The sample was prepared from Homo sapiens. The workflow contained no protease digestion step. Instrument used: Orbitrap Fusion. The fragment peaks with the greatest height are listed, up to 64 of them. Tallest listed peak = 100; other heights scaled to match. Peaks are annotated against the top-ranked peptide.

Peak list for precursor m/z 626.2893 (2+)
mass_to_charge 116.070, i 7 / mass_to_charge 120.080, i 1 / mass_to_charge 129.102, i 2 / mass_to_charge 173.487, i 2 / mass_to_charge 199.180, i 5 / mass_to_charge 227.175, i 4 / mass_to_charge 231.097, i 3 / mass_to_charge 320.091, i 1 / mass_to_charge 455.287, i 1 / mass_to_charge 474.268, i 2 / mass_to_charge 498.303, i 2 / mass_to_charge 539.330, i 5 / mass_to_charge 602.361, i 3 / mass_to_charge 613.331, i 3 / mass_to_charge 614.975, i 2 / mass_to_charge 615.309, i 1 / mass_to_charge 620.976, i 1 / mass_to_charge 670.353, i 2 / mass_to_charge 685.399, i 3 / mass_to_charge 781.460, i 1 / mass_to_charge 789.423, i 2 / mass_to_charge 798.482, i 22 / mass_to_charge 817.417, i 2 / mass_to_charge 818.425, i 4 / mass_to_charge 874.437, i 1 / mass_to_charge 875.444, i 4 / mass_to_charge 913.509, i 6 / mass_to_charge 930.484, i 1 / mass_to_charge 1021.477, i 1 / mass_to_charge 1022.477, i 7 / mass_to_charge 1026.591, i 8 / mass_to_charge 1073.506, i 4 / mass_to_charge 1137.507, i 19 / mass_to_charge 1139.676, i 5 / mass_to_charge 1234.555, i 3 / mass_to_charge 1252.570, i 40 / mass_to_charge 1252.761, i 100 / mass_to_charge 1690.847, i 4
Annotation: y1 +P at 116.07, y2 +D at 231.10, b4 at 498.30, b5 +D at 613.33, b6 +G at 670.35, b7 +F at 817.42, b8 +G at 874.44, b9 +M(+15.99) at 1021.48, a7 at 789.42, Imm-F at 120.08
ID: RLLDDGFGM(+15.99)DP
Match probability: 0.90
Mods: oxidation on M9 | Monoisotopic mass: 1250.5601 Da | Mass error: +3.1 ppm | Bonds covered: 7 of 10 | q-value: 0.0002 | Protein: Heat shock protein beta-8 (HSPB8, Q9UJY1) | Position in protein: 29-39 | Species: Homo sapiens | Observed mass: 1250.564 Da | Residues whose order the peaks leave open: R1-D4